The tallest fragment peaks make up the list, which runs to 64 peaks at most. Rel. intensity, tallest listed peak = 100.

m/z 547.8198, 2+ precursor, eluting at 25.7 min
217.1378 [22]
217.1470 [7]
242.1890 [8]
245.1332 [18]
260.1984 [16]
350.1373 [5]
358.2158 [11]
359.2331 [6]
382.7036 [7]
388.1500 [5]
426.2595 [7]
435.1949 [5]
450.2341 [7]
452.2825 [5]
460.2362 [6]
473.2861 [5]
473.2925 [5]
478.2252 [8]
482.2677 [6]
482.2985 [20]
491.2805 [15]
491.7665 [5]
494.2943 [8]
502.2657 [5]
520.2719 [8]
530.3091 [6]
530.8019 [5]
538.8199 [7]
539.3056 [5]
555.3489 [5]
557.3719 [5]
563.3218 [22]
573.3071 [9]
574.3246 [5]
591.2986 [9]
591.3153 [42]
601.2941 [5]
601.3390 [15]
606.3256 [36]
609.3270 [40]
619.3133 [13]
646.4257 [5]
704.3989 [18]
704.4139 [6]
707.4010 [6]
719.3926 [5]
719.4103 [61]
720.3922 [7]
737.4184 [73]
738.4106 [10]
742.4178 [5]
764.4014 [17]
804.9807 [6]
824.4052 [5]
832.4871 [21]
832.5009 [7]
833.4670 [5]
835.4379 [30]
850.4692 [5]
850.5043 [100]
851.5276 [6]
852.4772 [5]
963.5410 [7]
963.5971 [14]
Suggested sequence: MILKDYAKL
Confidence: high, 99%
Close rivals: none found
PTMs: none; Elemental formula: C51H87N11O13S; Calculated mass: 1093.6206 Da; Error: +4.1 ppm; Explained intensity: 65%; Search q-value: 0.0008; Neutral mass: 1093.625 Da; Residues whose order the peaks leave open: none
Annotation:
m/z 850.5043: y7
m/z 737.4184: y6
m/z 719.4103: y6-H2O
m/z 591.3153: y5-H2O
m/z 609.3270: y5
m/z 835.4379: b7
m/z 217.1378: a2
m/z 832.4871: y7-H2O
m/z 482.2985: y8^2
m/z 245.1332: b2
m/z 764.4014: b6
m/z 260.1984: y2
m/z 601.3390: b5
m/z 963.5971: y8
m/z 358.2158: b3
m/z 494.2943: y4
m/z 242.1890: y2-H2O
m/z 720.3922: y6-NH3
m/z 963.5410: b8
m/z 382.7036: b6^2
m/z 538.8199: prec-H2O^2
m/z 482.2677: b8^2
m/z 539.3056: prec-NH3^2
m/z 833.4670: y7-NH3
m/z 473.2925: y8-H2O^2
m/z 350.1373: int DYA

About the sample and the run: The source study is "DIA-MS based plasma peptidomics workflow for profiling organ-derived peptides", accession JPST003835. The sample was sourced from Mus musculus. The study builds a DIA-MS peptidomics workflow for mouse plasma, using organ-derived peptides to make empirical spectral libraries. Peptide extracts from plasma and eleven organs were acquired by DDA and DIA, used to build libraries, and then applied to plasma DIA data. Recorded for this sample: material: liver; extract: endogenous peptide extract. The peptides were not produced by a protease digestion step. Instrument: timsTOF HT.